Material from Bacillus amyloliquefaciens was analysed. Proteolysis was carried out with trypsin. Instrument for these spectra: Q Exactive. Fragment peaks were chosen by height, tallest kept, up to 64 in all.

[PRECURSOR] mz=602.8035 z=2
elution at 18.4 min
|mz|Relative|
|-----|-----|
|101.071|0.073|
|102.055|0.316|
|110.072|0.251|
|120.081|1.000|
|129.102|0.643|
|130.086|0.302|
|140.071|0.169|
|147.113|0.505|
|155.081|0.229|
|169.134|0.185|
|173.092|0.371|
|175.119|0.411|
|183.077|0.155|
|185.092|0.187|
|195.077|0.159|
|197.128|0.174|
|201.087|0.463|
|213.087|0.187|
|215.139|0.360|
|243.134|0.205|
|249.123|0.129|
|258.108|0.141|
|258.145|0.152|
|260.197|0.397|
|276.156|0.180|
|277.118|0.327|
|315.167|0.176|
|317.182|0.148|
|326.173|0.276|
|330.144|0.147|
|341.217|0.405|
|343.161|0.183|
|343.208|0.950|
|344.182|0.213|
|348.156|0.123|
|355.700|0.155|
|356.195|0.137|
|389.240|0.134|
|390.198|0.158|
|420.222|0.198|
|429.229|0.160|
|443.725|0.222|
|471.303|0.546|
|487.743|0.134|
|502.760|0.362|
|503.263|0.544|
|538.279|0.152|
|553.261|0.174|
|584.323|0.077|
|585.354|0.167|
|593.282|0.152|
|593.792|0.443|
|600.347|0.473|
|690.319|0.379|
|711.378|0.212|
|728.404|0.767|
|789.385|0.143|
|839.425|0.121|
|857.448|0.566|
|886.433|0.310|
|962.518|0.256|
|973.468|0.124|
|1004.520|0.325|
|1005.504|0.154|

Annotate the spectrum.
mz,ion
101.071,immonium Q
102.055,a1
120.081,immonium F
173.092,a2
175.119,y1
183.077,b2-H2O
201.087,b2
249.123,internal FE-CO
258.108,internal EQ
258.145,internal EK
277.118,internal FE
330.144,b3-H2O
343.208,y3
348.156,b3
355.700,y6-H2O²⁺
356.195,y6-NH3²⁺
420.222,y7-H2O²⁺
429.229,y7²⁺
471.303,y4
502.760,y8²⁺
538.279,y9²⁺
593.792,precursor-H2O²⁺
600.347,y5
711.378,y6-NH3
728.404,y6
857.448,y7
1004.520,y8

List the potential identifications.
EAFEQEKPAR, 0.99
Probable second peptide in the scan: ETSPVHYNEK, charge 2, m/z 602.29; its peaks: y1 147.113, y2 276.156, y3 390.198, y4 553.261, y5 690.319, y6 789.385, y8 973.468